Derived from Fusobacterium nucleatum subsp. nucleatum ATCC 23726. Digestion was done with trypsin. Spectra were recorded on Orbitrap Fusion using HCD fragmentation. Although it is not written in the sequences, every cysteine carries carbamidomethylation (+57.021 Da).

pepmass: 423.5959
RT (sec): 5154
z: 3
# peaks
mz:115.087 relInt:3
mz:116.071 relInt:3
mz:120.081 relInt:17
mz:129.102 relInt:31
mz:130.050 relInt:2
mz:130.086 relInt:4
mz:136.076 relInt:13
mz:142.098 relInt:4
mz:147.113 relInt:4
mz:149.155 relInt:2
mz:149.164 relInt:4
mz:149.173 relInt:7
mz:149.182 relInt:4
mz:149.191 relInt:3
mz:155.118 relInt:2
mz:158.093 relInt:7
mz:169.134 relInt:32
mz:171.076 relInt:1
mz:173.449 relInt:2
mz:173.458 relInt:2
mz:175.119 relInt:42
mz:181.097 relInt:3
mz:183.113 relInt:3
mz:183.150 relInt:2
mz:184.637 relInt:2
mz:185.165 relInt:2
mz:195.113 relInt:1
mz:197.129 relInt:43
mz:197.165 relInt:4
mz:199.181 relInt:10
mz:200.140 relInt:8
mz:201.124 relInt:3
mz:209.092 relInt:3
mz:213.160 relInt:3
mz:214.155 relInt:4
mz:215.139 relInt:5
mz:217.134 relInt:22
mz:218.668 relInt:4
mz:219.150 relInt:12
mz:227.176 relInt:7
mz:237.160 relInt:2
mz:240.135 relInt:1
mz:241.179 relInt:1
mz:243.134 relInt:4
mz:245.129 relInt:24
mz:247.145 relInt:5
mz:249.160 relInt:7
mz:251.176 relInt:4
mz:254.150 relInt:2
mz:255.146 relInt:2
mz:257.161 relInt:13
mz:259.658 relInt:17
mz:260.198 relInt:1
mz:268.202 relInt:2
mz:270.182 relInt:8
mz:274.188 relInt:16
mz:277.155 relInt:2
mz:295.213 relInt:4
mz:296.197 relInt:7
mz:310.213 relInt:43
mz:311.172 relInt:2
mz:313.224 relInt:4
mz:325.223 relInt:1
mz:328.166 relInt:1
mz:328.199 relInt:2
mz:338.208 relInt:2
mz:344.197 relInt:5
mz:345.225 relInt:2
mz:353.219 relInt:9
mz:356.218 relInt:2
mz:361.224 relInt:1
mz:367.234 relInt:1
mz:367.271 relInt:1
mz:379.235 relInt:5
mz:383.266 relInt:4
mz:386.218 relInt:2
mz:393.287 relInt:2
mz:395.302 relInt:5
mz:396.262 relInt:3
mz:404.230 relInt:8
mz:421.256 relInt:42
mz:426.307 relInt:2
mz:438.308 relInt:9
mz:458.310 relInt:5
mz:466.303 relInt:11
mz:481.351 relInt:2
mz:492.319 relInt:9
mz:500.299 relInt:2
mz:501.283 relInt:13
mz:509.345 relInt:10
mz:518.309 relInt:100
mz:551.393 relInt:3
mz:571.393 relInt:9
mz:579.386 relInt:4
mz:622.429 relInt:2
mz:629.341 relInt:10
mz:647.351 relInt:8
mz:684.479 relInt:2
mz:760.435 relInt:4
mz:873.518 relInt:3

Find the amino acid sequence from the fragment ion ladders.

The precursor ion at m/z 423.5959 carries charge 3+, so its neutral mass is 1267.766 Da.

From a start of water plus a proton (19.018), the y ions read from the C-terminal end:
y1 175.119: +156.101 = R
y2 274.188: +99.069 = V
y3 421.256: +147.068 = F
y4 518.309: +97.053 = P
y5 647.351: +129.042 = E
y6 760.435: +113.084 = L/I
y7 873.518: +113.083 = L/I
Delta mass, final y ion to intact peptide (MH+): 395.26 = unidentified residues

Reading the b ions from the N-terminus, with a proton (1.007) as the start:
b2 200.140: +199.133 = perhaps A + K (order unknown)
b4 396.262: +196.122 = perhaps P + V (order unknown)
b5 509.345: +113.083 = L/I
b6 622.429: +113.084 = L/I

Putting the steps together: {199.133}{196.122}LLEPFVR. This is not a full sequence. Each L may be isoleucine.

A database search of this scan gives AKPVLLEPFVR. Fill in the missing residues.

- AK: calculated 199.132, observed 199.133
- PV: calculated 196.121, observed 196.122
The whole peptide comes to 1267.765 Da, against 1267.766 measured.

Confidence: very high, 98%
Fragment annotation:
y4: 518.309
internal PVL: 310.213
internal PV: 197.129
y3: 421.256
y1: 175.119
internal PV-CO: 169.134
internal PF: 245.129
internal PF-CO: 217.134
immonium F: 120.081
y4++: 259.658
y2: 274.188
y4-NH3: 501.283
y2-NH3: 257.161
internal FV-CO: 219.150
internal LL-CO: 199.181
y5-H2O: 629.341
b5: 509.345
b5-NH3: 492.319
internal KPVL: 438.308
y3-NH3: 404.230
b2: 200.140
y5: 647.351
y1-NH3: 158.093
internal LL: 227.176
b4-NH3: 379.235
internal FV: 247.145
internal LE-CO: 215.139
internal PFV: 344.197
y6: 760.435
internal LE: 243.134
b2-NH3: 183.113
b4: 396.262
internal VL: 213.160
y7: 873.518
a5: 481.351
internal LLE: 356.218
internal VL-CO: 185.165
y4-H2O: 500.299
b6: 622.429
internal LLE-H2O: 338.208
internal KPV: 325.223
b7-H2O++: 367.234
Probable co-eluting peptide: YLIIIGR (2+, m/z 424.27): b2 277.155, y3 345.225, y4 458.310, y5 571.393, y6 684.479